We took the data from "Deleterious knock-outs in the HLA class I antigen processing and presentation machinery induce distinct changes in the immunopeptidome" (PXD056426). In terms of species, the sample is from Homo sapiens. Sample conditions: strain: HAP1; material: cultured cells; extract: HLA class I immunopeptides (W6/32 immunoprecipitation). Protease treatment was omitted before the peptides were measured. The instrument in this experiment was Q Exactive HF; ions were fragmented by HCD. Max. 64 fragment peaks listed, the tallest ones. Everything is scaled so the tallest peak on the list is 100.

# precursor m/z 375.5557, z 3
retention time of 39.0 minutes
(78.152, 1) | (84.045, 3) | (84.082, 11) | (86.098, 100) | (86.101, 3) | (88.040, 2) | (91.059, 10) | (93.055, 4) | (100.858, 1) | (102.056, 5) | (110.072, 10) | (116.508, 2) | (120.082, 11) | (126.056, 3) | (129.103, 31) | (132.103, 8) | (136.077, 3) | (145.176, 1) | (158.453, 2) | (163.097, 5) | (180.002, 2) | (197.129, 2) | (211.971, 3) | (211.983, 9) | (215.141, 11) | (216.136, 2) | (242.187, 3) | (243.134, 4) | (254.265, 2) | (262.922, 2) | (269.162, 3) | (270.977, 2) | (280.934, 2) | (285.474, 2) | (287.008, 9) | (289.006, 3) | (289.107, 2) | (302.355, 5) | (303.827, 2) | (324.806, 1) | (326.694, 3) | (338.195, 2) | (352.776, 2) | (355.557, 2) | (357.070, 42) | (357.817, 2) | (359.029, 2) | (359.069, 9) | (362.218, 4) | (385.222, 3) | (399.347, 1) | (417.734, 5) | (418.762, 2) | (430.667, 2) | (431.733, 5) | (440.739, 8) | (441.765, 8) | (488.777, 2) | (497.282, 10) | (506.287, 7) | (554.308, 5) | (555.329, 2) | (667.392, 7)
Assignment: LESKIREHL, probability 99%
Mods: none
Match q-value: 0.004
Taxon: Homo sapiens
Neutral mass: 1123.645 Da
Order taken from the database: S3-K4, R6-E7
What each peak is:
imm(E-H2O): 84.045
imm(K-NH3): 84.082
imm(L/I): 86.098
imm(E): 102.056
imm(H): 110.072
y1: 132.103
a2: 215.141
int SK: 216.136
int KI: 242.187
b2: 243.134
y2: 269.162
y7^2+: 441.765
b8^2+: 497.282
y8^2+: 506.287
y4: 554.308
y5: 667.392